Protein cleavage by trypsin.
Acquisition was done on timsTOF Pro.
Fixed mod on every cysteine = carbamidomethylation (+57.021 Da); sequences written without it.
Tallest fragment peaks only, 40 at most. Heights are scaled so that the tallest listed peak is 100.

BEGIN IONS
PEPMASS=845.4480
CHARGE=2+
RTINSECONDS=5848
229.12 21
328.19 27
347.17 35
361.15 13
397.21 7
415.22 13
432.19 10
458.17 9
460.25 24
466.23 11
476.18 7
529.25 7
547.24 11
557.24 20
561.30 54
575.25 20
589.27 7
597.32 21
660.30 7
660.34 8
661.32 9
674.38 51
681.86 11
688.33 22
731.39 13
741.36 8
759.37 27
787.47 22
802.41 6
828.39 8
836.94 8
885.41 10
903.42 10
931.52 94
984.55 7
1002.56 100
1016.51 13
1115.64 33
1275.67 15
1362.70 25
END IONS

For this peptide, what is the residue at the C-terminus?
The residue is arginine (R).

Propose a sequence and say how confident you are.
DLVSCLASGLLTIGDR (near certain)

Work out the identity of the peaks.
229.12 → b(2)
328.19 → b(3)
347.17 → y(3)
361.15 → internal SCL
397.21 → b(4)-H2O
415.22 → b(4)
432.19 → internal SCLA
460.25 → y(4)
557.24 → b(5)-H2O
561.30 → y(5)
575.25 → b(5)
660.34 → a(6)
674.38 → y(6)
681.86 → y(13)^2
688.33 → b(6)
731.39 → y(14)^2
741.36 → b(7)-H2O
759.37 → b(7)
787.47 → y(7)
828.39 → b(8)-H2O
885.41 → b(9)-H2O
903.42 → b(9)
931.52 → y(9)
984.55 → y(10)-H2O
1002.56 → y(10)
1016.51 → b(10)
1115.64 → y(11)
1275.67 → y(12)
1362.70 → y(13)

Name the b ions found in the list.
b2, b3, b4, b5, b6, b7, b9 and b10.

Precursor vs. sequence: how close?
Calculated m/z: 845.4456; error: +2.8 ppm.